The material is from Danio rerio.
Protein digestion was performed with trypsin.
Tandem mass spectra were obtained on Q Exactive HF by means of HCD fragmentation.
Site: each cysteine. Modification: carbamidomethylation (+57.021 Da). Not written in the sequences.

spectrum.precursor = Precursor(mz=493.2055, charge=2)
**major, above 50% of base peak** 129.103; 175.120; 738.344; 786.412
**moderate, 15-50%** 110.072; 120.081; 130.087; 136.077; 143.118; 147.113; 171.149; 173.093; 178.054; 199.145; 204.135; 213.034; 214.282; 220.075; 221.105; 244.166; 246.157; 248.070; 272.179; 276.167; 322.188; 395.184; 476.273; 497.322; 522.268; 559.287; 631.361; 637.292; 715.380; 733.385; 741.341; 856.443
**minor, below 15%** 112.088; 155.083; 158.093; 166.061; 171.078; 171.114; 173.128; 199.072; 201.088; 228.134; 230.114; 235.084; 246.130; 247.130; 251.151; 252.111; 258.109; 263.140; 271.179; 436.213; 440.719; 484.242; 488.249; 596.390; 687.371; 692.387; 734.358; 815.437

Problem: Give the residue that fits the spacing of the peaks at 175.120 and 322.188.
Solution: A residue mass of 147.068, that of phenylalanine (F), matches the observed gap of 147.068.

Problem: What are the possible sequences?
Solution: SCTDAEFR [very strong]

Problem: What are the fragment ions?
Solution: {"y1": 175.120, "y2": 322.188, "y4": 522.268, "y5": 637.292, "y6": 738.344, "b2": 248.070, "y1-NH3": 158.093, "a2": 220.075, "Imm-R-NH3": 112.088, "Imm-F": 120.081}